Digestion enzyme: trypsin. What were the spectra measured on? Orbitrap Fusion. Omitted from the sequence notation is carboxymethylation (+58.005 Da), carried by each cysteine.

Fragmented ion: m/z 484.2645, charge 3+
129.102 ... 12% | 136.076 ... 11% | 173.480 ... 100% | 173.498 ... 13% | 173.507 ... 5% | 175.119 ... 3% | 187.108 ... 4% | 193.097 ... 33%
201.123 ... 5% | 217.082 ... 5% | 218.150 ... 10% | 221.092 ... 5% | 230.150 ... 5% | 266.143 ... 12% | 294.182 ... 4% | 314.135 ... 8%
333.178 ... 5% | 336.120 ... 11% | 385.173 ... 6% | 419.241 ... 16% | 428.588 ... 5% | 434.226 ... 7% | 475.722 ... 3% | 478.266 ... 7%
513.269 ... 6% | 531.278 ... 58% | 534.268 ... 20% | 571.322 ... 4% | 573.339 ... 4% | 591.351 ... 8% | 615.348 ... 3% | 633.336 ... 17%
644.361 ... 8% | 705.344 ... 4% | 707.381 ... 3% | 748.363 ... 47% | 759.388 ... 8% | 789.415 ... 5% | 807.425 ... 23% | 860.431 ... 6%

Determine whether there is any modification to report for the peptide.
The answer is no.

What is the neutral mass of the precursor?
Neutral mass = 3 × (m/z − 1.00728) = 1449.772 Da.

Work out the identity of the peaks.
218.150  y2 +AK
333.178  y3 +D
434.226  y4 +T
531.278  y5 +P
266.143  y5++
644.361  y6 +L
759.388  y7 +D
860.431  y8 +T
230.150  b2 +TK
478.266  b4 +FT
591.351  b5 +I
807.425  b7 +TD
129.102  y1-H2O
201.123  y2-NH3
513.269  y5-H2O
573.339  b5-H2O
789.415  b7-H2O
314.135  internal PTD
385.173  internal PTDA

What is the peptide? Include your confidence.
TKFTITDLPTDAK, very strong, 99%
Likely also present: GYDVDFPR (2+), giving y1 175.119, b2 221.092, b3 336.120, y3 419.241, y4 534.268, y5 633.336, y6 748.363